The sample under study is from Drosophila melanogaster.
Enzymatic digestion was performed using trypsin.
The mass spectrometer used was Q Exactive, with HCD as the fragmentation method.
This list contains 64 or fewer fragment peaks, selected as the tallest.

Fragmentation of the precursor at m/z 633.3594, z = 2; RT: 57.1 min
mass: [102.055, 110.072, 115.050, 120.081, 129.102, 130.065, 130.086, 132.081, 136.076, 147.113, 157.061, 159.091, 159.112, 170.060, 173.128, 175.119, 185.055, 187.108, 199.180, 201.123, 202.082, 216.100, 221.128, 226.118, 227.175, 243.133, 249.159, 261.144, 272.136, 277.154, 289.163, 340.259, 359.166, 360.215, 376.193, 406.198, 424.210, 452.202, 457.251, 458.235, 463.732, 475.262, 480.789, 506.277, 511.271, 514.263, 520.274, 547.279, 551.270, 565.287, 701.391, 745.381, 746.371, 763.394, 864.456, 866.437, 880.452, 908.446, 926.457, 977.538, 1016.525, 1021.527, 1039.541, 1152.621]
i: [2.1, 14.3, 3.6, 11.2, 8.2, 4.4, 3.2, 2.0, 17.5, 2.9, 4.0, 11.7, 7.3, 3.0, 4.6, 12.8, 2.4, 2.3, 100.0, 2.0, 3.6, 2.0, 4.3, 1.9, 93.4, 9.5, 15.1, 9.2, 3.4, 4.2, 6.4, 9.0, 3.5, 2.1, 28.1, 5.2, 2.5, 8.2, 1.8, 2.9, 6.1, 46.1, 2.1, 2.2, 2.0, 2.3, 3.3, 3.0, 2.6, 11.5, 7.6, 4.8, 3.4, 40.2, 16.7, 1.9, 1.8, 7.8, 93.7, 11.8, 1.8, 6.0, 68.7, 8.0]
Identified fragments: 110.07 immonium H, 136.08 immonium Y, 173.13 internal SI-CO, 175.12 y_1, 199.18 a_2, 201.12 internal SI, 227.18 b_2, 272.14 y_2-NH3, 289.16 y_2, 376.19 b_6 2+, 511.27 y_8-H2O 2+, 520.27 y_8 2+, 551.27 internal LHYH, 864.46 b_7, 1021.53 y_8-H2O, 1039.54 y_8, 1152.62 y_9
Plausible peptides:
1. LLHYHSILNR (confidence 95%)
Chemical formula: C58H92N18O14
Calculated monoisotopic mass: 1264.7040 Da
Mass error: +0.2 ppm
Intensity explained: 49%
Cleavages seen: 6 of 9
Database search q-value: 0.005
Species: Drosophila melanogaster
Neutral mass: 1264.704 Da